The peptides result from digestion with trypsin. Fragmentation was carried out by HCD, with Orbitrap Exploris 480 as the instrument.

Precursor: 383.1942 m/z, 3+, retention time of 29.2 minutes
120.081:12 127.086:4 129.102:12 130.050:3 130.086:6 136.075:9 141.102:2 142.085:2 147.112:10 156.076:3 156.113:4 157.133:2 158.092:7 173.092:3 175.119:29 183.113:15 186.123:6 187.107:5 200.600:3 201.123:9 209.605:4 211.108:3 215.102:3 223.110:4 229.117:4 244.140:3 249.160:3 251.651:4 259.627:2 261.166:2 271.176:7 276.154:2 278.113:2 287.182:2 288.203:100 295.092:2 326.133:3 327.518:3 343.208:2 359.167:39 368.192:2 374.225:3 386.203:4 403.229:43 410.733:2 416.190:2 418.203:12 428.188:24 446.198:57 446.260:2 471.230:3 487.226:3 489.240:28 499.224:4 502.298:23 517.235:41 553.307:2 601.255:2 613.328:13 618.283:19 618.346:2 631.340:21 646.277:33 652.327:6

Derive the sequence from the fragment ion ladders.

The neutral mass is 1146.561 Da for the 3+ precursor at m/z 383.1942.

y ions, from the C-terminus, starting at water plus a proton (19.018):
y1 175.119: +156.101 = R
y2 288.203: +113.084 = L/I
y3 403.229: +115.026 = D
y4 502.298: +99.069 = V
y5 631.340: +129.042 = E
What remains between the final y ion and the whole peptide (MH+)? 516.23 = an unassigned stretch

Start at 1.007 (a proton) and follow the b series from the N-terminus:
b2 244.140: +243.133 = possibly D + K, or R + S (order not shown)
b3 359.167: +115.027 = D
b4 446.198: +87.031 = S
b5 517.235: +71.037 = A
b6 646.277: +129.042 = E

Reading, N- to C-terminus: (243.133 Da)DSAEVDLR (unresolved stretches are given as masses). Leu and Ile weigh the same, so both are written L.

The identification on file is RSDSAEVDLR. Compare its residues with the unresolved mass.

Gap 243.133 -> RS (243.133)
Peptide mass: 1146.563 Da (calculated).

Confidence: high
Fragment ions:
y1-NH3+: 158.092
y1+: 175.119
VD-CO internal: 187.107
EV-CO internal: 201.123
EV-H2O internal: 211.108
VD internal: 215.102
EV internal: 229.117
b2+: 244.140
y4++: 251.651
y2-NH3+: 271.176
y2+: 288.203
b3+: 359.167
y3-NH3+: 386.203
y3+: 403.229
a4+: 418.203
b4-H2O+: 428.188
b4+: 446.198
a5+: 489.240
b5-H2O+: 499.224
y4+: 502.298
b5+: 517.235
y5-H2O+: 613.328
a6+: 618.283
y5+: 631.340
b6+: 646.277